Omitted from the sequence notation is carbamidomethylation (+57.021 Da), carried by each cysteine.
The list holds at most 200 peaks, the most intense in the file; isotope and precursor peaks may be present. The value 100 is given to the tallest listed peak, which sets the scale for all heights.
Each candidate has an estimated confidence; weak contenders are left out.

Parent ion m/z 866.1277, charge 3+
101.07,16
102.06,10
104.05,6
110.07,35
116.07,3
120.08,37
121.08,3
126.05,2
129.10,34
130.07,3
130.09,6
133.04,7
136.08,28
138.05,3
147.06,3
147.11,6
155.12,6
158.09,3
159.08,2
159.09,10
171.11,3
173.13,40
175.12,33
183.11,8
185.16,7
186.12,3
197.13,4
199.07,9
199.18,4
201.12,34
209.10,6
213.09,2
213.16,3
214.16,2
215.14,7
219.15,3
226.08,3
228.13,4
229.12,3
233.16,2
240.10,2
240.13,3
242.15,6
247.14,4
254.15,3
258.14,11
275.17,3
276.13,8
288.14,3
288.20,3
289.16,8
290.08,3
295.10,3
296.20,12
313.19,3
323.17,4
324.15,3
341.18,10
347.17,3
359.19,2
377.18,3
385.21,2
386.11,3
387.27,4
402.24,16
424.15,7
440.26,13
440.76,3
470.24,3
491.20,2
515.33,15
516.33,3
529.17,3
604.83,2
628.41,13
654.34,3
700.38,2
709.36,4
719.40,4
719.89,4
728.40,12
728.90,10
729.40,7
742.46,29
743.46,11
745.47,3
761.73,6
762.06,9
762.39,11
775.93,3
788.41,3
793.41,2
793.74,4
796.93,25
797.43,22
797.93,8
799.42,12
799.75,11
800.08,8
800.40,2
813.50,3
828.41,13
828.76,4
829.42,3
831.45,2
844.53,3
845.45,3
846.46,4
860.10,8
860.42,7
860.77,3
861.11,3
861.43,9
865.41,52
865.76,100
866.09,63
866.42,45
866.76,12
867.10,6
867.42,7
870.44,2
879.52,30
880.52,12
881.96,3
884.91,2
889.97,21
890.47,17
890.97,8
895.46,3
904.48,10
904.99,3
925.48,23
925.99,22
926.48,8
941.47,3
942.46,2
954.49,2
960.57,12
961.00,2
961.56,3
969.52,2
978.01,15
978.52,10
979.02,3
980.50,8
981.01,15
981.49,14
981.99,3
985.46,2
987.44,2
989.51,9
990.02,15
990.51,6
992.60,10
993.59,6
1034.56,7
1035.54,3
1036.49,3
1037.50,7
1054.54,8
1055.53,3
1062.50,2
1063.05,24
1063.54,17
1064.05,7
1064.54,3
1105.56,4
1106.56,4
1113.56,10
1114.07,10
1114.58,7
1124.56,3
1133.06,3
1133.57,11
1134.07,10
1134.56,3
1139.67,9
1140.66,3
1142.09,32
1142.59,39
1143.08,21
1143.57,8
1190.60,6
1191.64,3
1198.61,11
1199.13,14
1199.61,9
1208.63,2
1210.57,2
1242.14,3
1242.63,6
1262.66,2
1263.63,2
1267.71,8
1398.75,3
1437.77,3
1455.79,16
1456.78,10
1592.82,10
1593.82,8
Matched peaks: y1 175.12, y2 289.16, y3 402.24, y4 515.33, y5 628.41, y6 742.46, y7 879.52, y7++ 440.26, y8 992.60, y9 1139.67, y10 1267.71, y11 1398.75, y12 1455.79, y12++ 728.40, y13++ 796.93, y14++ 889.97, y15++ 925.48, y16++ 989.51, y17++ 1063.05, y18++ 1113.56, y19++ 1142.09, y19+++ 761.73, y20+++ 799.42, y21++ 1242.14, b2 201.12, b11 1198.61, y1-NH3 158.09, y3-NH3 385.21, y12-NH3++ 719.89, y13-NH3++ 788.41, y16-NH3++ 981.01, y17-NH3++ 1054.54, y19-H2O++ 1133.06, y19-NH3++ 1133.57, b2-H2O 183.11, b3-H2O 296.20, b10-NH3 1124.56, a2 173.13, internal GT 159.08, internal LG 171.11, internal NL 228.13, internal SLG-H2O 240.13, internal SLG 258.14, internal FQ 276.13, internal WH 324.15, internal SLGT 359.19, immonium Q 101.07, immonium M 104.05, immonium H 110.07, immonium F 120.08, immonium W 159.09, immonium F M+1 121.08, y7++ M+1 440.76, y4 M+1 516.33, y6 M+1 743.46, y19+++ M+1 762.06, y19+++ M+2 762.39, y13++ M+1 797.43, y13++ M+2 797.93, y20+++ M+1 799.75, y20+++ M+2 800.08, y7 M+1 880.52, y14++ M+1 890.47, y14++ M+2 890.97, y15++ M+1 925.99, y16++ M+1 990.02, y17++ M+1 1063.54, y17++ M+2 1064.05, y18++ M+1 1114.07, y18++ M+2 1114.58, y19-NH3++ M+1 1134.07, y19++ M+1 1142.59, y19++ M+2 1143.08, y19++ M+3 1143.57, b11 M+1 1199.61, y21++ M+1 1242.63
Possible identities:
* LSLGTFQAWHGMQFLHNLILNR: 0.99
Modified residues: none
Chemical formula: C120H182N34O29S
Bond coverage: 21 of 21
From protein: Leucine-rich repeat-containing protein 37B (LRRC37B, Q96QE4)
Residues: 642-663
Organism: Homo sapiens
Precursor neutral mass: 2595.361 Da
Order taken from the database: none

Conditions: The sample originates from Homo sapiens. Proteolysis: trypsin. Frag. method: HCD.